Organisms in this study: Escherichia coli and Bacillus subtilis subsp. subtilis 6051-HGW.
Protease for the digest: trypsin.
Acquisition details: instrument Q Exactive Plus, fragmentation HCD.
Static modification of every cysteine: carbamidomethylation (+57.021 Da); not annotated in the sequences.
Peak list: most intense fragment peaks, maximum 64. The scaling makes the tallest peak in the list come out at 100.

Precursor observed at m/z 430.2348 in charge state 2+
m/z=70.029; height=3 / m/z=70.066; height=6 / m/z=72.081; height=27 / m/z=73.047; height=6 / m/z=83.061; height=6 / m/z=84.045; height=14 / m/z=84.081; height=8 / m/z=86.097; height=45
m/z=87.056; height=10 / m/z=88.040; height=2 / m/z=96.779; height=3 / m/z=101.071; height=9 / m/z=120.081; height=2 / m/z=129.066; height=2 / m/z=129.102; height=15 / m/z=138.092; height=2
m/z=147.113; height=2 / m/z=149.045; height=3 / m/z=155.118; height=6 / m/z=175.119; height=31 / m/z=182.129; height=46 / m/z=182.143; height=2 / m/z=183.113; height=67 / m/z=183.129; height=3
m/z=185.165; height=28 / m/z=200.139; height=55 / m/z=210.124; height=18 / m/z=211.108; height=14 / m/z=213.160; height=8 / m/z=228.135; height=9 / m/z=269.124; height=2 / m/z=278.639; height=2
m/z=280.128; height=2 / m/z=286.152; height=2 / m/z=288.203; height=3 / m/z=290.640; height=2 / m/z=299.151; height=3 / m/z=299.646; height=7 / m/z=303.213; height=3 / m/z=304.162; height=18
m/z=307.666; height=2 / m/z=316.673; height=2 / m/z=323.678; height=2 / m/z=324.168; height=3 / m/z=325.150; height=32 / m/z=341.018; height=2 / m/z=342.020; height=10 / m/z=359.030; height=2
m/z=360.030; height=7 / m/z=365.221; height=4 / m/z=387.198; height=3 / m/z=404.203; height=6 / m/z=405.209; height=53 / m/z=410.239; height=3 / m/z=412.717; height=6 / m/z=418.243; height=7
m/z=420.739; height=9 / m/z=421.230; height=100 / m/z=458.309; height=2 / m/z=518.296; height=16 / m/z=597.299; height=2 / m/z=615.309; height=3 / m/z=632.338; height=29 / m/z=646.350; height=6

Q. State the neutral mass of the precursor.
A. From (m/z − 1.00728) × 2 we get 858.455 Da.

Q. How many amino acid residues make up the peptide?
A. Residue count: 7.

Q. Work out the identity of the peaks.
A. [(175.119, "y1 +R"), (304.162, "y2 +E"), (405.209, "y3 +T"), (518.296, "y4 +L"), (632.338, "y5 +N"), (316.673, "y5^2+"), (228.135, "b2 +QV"), (286.152, "y2-18"), (387.198, "y3-18"), (615.309, "y5-17"), (307.666, "y5-18^2+"), (210.124, "b2-18"), (211.108, "b2-17"), (324.168, "b3-18"), (325.150, "b3-17"), (101.071, "a1"), (200.139, "a2"), (421.230, "prec-18^2+"), (72.081, "imm V"), (84.045, "imm E-18"), (86.097, "imm L/I"), (87.056, "imm N")]

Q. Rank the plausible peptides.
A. QVNLTER - very strong